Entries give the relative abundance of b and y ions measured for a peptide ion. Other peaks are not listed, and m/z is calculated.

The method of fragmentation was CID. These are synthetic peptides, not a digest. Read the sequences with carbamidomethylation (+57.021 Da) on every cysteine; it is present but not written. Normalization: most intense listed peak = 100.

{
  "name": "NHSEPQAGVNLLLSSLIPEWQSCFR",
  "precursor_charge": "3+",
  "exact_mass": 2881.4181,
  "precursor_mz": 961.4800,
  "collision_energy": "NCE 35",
  "peakList": [[285.129, 1, "y4++"], [322.187, 1, "y2"], [339.141, 1, "b3"], [347.151, 1, "b6++"], [349.158, 1, "y5++"], [382.670, 1, "b7++"], [411.180, 1, "b8++"], [442.198, 1, "y6++"], [468.184, 1, "b4"], [482.218, 1, "y3"], [555.245, 8, "y8++"], [565.237, 1, "b5"], [569.250, 4, "y4"], [574.278, 1, "b11++"], [611.787, 2, "y9++"], [630.820, 3, "b12++"], [668.329, 1, "y10++"], [687.362, 3, "b13++"], [693.295, 1, "b6"], [697.309, 3, "y5"], [730.878, 5, "b14++"], [755.361, 1, "y12++"], [764.332, 1, "b7"], [774.394, 4, "b15++"], [811.903, 1, "y13++"], [821.354, 1, "b8"], [830.936, 28, "b16++"], [868.445, 1, "y14++"], [883.388, 4, "y6"], [887.478, 100, "b17++"], [920.422, 2, "b9"], [936.005, 2, "b18++"], [1000.526, 2, "b19++"], [1012.431, 1, "y7"], [1031.543, 1, "y17++"], [1034.465, 1, "b10"], [1093.566, 4, "b20++"], [1095.572, 1, "y19++"], [1109.483, 76, "y8"], [1147.549, 1, "b11"], [1157.595, 6, "b21++"], [1159.602, 1, "y20++"], [1208.128, 1, "y21++"], [1222.567, 14, "y9"], [1260.633, 1, "b12"], [1272.649, 1, "y22++"], [1335.651, 2, "y10"], [1354.661, 1, "b24++"], [1373.717, 1, "b13"], [1384.695, 1, "y24++"], [1422.683, 1, "y11"], [1460.749, 1, "b14"], [1509.715, 1, "y12"], [1547.781, 1, "b15"], [1622.800, 1, "y13"], [1660.865, 1, "b16"], [1735.884, 1, "y14"], [1773.949, 2, "b17"], [1963.011, 1, "y16"]]
}

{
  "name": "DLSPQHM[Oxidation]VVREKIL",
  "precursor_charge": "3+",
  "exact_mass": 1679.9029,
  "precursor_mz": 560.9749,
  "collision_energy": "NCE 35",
  "peakList": [[187.144, 1, "y3++"], [229.118, 17, "b2"], [245.186, 4, "y2"], [316.150, 12, "b3"], [373.281, 2, "y3"], [379.250, 1, "y6++"], [413.182, 1, "b7++"], [413.203, 1, "b4"], [502.302, 11, "y8++"], [502.324, 11, "y4"], [512.250, 2, "b9++"], [541.262, 6, "b5"], [570.832, 7, "y9++"], [590.301, 1, "b10++"], [634.861, 3, "y10++"], [654.822, 3, "b11++"], [658.425, 6, "y5"], [678.321, 1, "b6"], [683.387, 77, "y11++"], [718.869, 30, "b12++"], [726.903, 100, "y12++"], [757.493, 2, "y6"], [775.411, 26, "b13++"], [783.445, 1, "y13++"], [825.356, 1, "b7"], [856.561, 1, "y7"], [924.424, 1, "b8"], [1003.597, 1, "y8"], [1023.493, 1, "b9"], [1140.656, 1, "y9"], [1268.714, 1, "y10"], [1308.636, 1, "b11"]]
}

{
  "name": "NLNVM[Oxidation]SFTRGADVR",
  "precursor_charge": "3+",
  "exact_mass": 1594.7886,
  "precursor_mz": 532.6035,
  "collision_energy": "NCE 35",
  "peakList": [[175.119, 1, "y1"], [195.111, 1, "y3++"], [228.134, 12, "b2"], [259.140, 1, "y5++"], [274.187, 22, "y2"], [337.191, 1, "y6++"], [342.177, 3, "b3"], [389.214, 1, "y3"], [441.246, 3, "b4"], [460.251, 1, "y4"], [461.249, 1, "y8++"], [517.273, 3, "y5"], [540.269, 1, "b9++"], [568.779, 1, "b10++"], [578.282, 8, "y10++"], [588.281, 2, "b5"], [604.298, 2, "b11++"], [627.817, 19, "y11++"], [661.812, 19, "b12++"], [675.313, 1, "b6"], [684.838, 100, "y12++"], [711.346, 2, "b13++"], [741.380, 2, "y13++"], [774.422, 1, "y7"], [822.381, 1, "b7"], [923.429, 1, "b8"], [1008.522, 1, "y9"], [1079.530, 1, "b9"]]
}

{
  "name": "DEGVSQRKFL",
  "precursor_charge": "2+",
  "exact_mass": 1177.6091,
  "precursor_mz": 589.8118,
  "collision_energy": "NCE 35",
  "peakList": [[245.077, 15, "b2"], [279.170, 9, "y2"], [302.098, 24, "b3"], [346.216, 1, "y5++"], [389.732, 6, "y6++"], [401.167, 6, "b4"], [407.265, 3, "y3"], [439.266, 6, "y7++"], [450.730, 3, "b8++"], [467.777, 55, "y8++"], [488.199, 1, "b5"], [524.265, 65, "b9++"], [532.298, 100, "y9++"], [563.366, 6, "y4"], [616.257, 1, "b6"], [691.425, 7, "y5"], [772.358, 5, "b7"], [778.457, 57, "y6"], [877.525, 3, "y7"], [900.453, 22, "b8"], [934.547, 10, "y8"], [1047.522, 1, "b9"]]
}

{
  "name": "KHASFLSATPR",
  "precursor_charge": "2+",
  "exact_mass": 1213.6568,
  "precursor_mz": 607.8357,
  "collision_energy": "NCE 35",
  "peakList": [[175.119, 1, "y1"], [266.148, 2, "y5++"], [266.161, 2, "b2"], [272.172, 1, "y2"], [286.153, 1, "b5++"], [322.690, 1, "y6++"], [337.198, 1, "b3"], [373.219, 1, "y3"], [386.211, 1, "b7++"], [396.224, 1, "y7++"], [424.230, 1, "b4"], [444.257, 2, "y4"], [472.253, 1, "b9++"], [475.259, 1, "y9++"], [531.289, 5, "y5"], [543.788, 100, "y10++"], [571.299, 2, "b5"], [644.373, 4, "y6"], [684.383, 2, "b6"], [771.415, 1, "b7"], [791.441, 4, "y7"], [842.452, 1, "b8"], [878.473, 14, "y8"], [943.500, 1, "b9"], [949.510, 19, "y9"], [1040.552, 1, "b10"], [1086.569, 3, "y10"]]
}

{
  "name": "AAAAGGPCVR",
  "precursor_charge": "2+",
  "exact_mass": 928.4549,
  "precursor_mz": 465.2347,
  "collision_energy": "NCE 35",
  "peakList": [[143.081, 5, "b2"], [175.119, 9, "y1"], [214.119, 27, "b3"], [274.187, 4, "y2"], [285.156, 34, "b4"], [294.650, 1, "y5++"], [323.160, 6, "y6++"], [342.177, 23, "b5"], [358.679, 11, "y7++"], [394.198, 63, "y8++"], [399.199, 26, "b6"], [429.716, 8, "y9++"], [434.218, 4, "y3"], [496.251, 1, "b7"], [531.271, 35, "y4"], [588.292, 52, "y5"], [645.314, 100, "y6"], [656.282, 2, "b8"], [716.351, 33, "y7"], [755.350, 7, "b9"], [787.388, 11, "y8"]]
}

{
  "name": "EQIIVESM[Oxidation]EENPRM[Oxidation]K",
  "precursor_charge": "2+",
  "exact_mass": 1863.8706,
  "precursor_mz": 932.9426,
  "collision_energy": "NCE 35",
  "peakList": [[294.148, 1, "y2"], [371.193, 6, "b3"], [450.249, 1, "y3"], [460.219, 1, "y7++"], [484.277, 8, "b4"], [547.302, 29, "y4"], [577.252, 2, "y9++"], [583.345, 9, "b5"], [641.774, 2, "y10++"], [661.345, 26, "y5"], [691.308, 4, "y11++"], [712.388, 7, "b6"], [747.850, 11, "y12++"], [786.372, 5, "b13++"], [790.388, 10, "y6"], [799.420, 4, "b7"], [804.392, 13, "y13++"], [859.890, 29, "b14++"], [868.421, 100, "y14++"], [919.430, 8, "y7"], [946.455, 2, "b8"], [1066.466, 6, "y8"], [1075.498, 5, "b9"], [1153.498, 26, "y9"], [1204.540, 13, "b10"], [1282.540, 28, "y10"], [1318.583, 18, "b11"], [1381.609, 21, "y11"], [1415.636, 1, "b12"], [1494.693, 7, "y12"], [1571.737, 4, "b13"], [1607.777, 2, "y13"], [1718.772, 1, "b14"], [1735.835, 1, "y14"]]
}